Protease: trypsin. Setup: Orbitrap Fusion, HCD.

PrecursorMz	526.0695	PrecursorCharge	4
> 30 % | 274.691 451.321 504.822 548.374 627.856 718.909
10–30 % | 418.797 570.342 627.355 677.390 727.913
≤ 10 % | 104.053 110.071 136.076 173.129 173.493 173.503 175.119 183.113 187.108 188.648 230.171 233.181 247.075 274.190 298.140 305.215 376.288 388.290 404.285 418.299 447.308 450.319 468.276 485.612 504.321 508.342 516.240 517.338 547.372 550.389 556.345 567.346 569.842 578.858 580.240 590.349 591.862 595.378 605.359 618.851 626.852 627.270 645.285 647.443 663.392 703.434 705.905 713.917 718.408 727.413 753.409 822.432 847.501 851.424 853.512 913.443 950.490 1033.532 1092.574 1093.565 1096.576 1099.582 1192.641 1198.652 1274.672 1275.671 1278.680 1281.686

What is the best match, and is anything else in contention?
[+304.2071]-VK[+304.2071]GDMDVTVPK[+304.2071]
Posterior probability: 0.99

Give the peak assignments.
immonium M 104.053; internal DM 247.075; y2++ 274.691; cleaved tag 305.215; a1+ 376.288; b1+ 404.285; b2++ 418.797; b3++ 447.308; y1+ 451.321; b4++ 504.822; y2+ 548.374; b5++ 570.342; internal K[+304.2071]GD 605.359; b6-H2O++ 618.851; b6++ 627.856; y3+ 647.443; b7++ 677.390; b8-H2O++ 718.909; b8++ 727.913

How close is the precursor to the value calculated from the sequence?
The error is +2.6 ppm, given a calculated m/z of 526.0681.